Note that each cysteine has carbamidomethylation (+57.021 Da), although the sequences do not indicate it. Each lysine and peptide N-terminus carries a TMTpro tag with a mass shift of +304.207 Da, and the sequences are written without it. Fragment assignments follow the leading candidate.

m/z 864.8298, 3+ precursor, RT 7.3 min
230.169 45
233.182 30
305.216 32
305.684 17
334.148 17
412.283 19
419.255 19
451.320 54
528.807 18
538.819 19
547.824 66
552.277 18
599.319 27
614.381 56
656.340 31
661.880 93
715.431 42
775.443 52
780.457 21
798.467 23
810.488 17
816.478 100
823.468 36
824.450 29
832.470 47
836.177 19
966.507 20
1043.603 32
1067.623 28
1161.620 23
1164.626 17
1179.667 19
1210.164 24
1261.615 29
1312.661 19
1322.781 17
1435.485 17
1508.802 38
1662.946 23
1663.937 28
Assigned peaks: {"y(4)": 816.478, "b(6)^2+": 661.880, "b(4)^2+": 547.824, "y(2)": 614.381, "y(1)": 451.320, "b(8)^2+": 775.443, "b(9)^2+": 832.470, "y(3)": 715.431, "b(9)-18^2+": 823.468, "y(6)": 1043.603, "whole tag": 305.216, "b(9)": 1663.937, "y(4)-18": 798.467, "b(4)-18^2+": 538.819, "b(1)": 419.255}
Peptide: NKQDLDINNITTYK
How sure: 0.99
Other possibilities: none
Modified residues: only the fixed ones
Formula: C96[13C]21H193N23[15N]6O35
Explained intensity: 55%
Taxon: Homo sapiens
Observed mass: 2591.468 Da
Stretches of unproven order: K2-D4, L5-D6, I7-N8

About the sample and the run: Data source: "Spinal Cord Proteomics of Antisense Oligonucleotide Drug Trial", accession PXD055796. The sample under study is from Homo sapiens. Experimental condition: run type: fraction series; material: spinal cord tissue; extract: high-pH reversed-phase peptide fraction; fraction: 06. Proteolysis: trypsin. The measurements used Orbitrap Astral as the mass spectrometer and HCD for fragmentation.